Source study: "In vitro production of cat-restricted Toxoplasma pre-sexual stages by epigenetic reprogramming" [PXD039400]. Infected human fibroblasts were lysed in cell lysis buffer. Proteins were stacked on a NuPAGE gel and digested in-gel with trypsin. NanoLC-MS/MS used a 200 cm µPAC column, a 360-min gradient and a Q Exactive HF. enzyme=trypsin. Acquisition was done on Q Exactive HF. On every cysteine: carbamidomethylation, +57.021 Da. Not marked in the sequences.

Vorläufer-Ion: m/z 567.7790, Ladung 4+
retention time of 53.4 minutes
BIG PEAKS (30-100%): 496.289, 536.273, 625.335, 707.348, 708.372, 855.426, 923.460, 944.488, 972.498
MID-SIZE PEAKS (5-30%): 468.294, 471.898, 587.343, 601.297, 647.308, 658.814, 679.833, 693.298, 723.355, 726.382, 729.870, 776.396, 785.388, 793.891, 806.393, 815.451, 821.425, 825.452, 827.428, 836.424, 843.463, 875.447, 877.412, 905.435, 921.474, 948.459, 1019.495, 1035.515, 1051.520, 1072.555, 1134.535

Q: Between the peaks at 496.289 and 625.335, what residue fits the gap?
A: Subtraction gives 129.046, which matches the residue mass of glutamate (E) (129.043).

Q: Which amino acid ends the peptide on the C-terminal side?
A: K, lysine.

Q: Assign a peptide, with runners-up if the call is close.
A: REPLETEPDEQEEVHFRK
ID confidence: almost certain

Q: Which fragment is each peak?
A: a4 (468.294), y11³⁺ (471.898), b4 (496.289), y4 (587.343), y9²⁺ (601.297), b5 (625.335), y10²⁺ (658.814), y11²⁺ (707.348), b6-H2O (708.372), b6 (726.382), y6 (815.451), a7 (827.428), b7 (855.426), y7 (944.488), y8 (1072.555)

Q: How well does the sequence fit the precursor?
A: With a calculated m/z of 567.7777, the error comes to +2.2 ppm.

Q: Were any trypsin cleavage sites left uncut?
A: 2 skipped, after R1 and R17.